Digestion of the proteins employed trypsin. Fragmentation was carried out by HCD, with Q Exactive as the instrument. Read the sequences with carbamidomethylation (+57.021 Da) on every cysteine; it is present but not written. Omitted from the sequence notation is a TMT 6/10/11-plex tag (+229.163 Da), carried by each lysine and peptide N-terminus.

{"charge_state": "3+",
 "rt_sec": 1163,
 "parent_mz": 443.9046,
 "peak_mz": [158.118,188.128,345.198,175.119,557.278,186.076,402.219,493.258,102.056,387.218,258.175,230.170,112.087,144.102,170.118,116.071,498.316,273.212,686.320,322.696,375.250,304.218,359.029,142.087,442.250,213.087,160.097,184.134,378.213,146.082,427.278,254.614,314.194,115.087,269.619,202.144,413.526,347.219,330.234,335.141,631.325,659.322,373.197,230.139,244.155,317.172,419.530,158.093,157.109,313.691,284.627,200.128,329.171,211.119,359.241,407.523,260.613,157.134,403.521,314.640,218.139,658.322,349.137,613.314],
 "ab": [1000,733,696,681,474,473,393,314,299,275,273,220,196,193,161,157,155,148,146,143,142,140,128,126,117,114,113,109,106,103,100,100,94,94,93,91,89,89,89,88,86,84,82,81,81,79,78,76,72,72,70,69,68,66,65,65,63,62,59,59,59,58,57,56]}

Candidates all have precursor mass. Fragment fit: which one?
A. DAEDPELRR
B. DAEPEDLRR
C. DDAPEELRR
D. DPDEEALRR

D

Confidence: 99%
Fragment matches:
y1 175.119
y4^2 258.175
y5^2 322.696
y6^2 387.218
y8^2 493.258
y8^3 329.171
b1 345.198
b2 442.250
b3 557.278
b4 686.320
y1-H2O 157.109
y1-NH3 158.093
y2-NH3 314.194
y3-NH3 427.278
y4-NH3 498.316
y5-H2O^2 313.691
y6-H2O^2 378.213
a4 658.322
E immonium 102.056
R-NH3 immonium 112.087
whole tag 230.170